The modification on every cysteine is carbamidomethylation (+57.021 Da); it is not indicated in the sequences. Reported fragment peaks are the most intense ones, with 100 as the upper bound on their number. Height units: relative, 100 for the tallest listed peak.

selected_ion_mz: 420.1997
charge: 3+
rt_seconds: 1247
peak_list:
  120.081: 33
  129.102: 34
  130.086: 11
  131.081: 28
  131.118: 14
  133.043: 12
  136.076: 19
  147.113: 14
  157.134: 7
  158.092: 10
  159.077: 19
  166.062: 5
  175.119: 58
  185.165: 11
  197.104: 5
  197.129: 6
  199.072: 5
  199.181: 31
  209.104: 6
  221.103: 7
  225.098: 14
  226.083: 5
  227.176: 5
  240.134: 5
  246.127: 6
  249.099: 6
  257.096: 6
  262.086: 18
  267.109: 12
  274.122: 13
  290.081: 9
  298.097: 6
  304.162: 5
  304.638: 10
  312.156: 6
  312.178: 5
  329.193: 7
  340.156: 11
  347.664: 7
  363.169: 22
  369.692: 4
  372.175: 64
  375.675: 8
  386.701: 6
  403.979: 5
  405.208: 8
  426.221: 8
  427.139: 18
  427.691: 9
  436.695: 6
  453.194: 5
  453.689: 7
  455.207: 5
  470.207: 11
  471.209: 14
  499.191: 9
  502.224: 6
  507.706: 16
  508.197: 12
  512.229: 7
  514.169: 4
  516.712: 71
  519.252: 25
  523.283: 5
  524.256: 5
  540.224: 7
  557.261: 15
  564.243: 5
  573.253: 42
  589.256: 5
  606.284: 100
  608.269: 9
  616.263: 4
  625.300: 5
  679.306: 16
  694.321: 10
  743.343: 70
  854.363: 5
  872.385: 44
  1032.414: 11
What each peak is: 175.119 -> y1 +R, 304.162 -> y2 +E, 405.208 -> y3 +T, 519.252 -> y4 +N, 606.284 -> y5 +S, 743.343 -> y6 +H, 372.175 -> y6++, 872.385 -> y7 +E, 436.695 -> y7++, 1032.414 -> y8 +C, 516.712 -> y8++, 573.253 -> y9++ +L, 227.176 -> b2 +IL, 427.691 -> b7++, 158.092 -> y1-NH3, 502.224 -> y4-NH3, 589.256 -> y5-NH3, 363.169 -> y6-H2O++, 507.706 -> y8-H2O++, 508.197 -> y8-NH3++, 564.243 -> y9-H2O++, 199.181 -> a2, 197.104 -> internal HS-CO, 225.098 -> internal HS, 246.127 -> internal LC-CO, 249.099 -> internal EH-H2O, 262.086 -> internal CE-CO, 267.109 -> internal EH, 274.122 -> internal LC, 290.081 -> internal CE, 427.139 -> internal CEH, 514.169 -> internal CEHS, 540.224 -> internal LCEH, 133.043 -> immonium C(cam)
Proposed peptides:
1) ILCEHSNTER - 0.99
Elemental formula: C50H83N17O19S
Calculated mass: 1257.5772 Da
Taxon: Homo sapiens
Measured neutral mass: 1257.577 Da
Order not fixed by the main ion series: none

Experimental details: The sample was prepared from Homo sapiens. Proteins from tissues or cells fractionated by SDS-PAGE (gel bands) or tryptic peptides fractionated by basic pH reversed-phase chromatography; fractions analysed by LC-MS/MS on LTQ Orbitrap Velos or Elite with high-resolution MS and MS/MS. Recorded for this sample: clinical group: histologically normal; time: fetal; material: liver; extract: basic reversed-phase peptide fractionation; method: basic reversed-phase fractionation, LTQ Orbitrap Elite; fraction: 30. Note that fragmentation was by HCD.